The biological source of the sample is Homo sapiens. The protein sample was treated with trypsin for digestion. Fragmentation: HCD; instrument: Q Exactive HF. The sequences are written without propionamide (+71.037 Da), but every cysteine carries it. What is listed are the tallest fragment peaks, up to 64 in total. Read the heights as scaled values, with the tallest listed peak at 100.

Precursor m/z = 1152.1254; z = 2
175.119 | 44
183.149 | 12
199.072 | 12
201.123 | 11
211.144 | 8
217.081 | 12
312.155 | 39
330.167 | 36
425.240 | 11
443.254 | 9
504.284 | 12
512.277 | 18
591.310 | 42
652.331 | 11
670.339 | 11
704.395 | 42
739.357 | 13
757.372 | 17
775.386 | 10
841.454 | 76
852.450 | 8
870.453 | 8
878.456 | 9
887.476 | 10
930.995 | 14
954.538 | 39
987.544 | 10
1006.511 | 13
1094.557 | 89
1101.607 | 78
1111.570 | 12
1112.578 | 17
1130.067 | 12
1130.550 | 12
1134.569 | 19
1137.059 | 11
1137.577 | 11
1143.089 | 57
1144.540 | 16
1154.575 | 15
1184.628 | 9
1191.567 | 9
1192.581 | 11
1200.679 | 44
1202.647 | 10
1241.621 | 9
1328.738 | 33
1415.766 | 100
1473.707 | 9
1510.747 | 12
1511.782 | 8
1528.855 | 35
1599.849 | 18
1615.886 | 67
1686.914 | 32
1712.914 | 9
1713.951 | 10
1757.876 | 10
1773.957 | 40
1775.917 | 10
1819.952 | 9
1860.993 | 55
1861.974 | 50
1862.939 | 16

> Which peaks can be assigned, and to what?
y1 +R at 175.119, y4 +TLD at 504.284, y5 +S at 591.310, y6 +L at 704.395, y7 +H at 841.454, y8 +L at 954.538, y9 +F at 1101.607, y10 +V at 1200.679, y11 +Q at 1328.738, y12 +S at 1415.766, y13 +L at 1528.855, y14 +S at 1615.886, y15 +A at 1686.914, y16 +S at 1773.957, y16^2 at 887.476, y17 +S at 1860.993, y17^2 at 930.995, y18^2 +L at 987.544, b2 +ES at 217.081, b3 +L at 330.167, b4 +L at 443.254, b8 at 775.386, b15 at 1599.849, b16 +L at 1712.914, b2-H2O at 199.072, b3-H2O at 312.155, b4-H2O at 425.240, b5-H2O at 512.277, b7-H2O at 670.339, b8-H2O at 757.372, b9-H2O at 870.453, b12-H2O at 1184.628, int SL at 201.123

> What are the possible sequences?
ESLLSSASLSQVFLHLSTLDR
Est. probability: 99%
Alternative assignments: n/a

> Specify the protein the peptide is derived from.
Bromodomain adjacent to zinc finger domain protein 1A (BAZ1A, Q9NRL2), residues 1118 to 1138.

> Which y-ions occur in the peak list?
y1, y4, y5, y6, y7, y8, y9, y10, y11, y12, y13, y14, y15, y16, y17 and y18.

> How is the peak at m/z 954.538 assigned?
At m/z 954.538 the ion is y8, which denotes the last 8 residues (LHLSTLDR), charge 1+.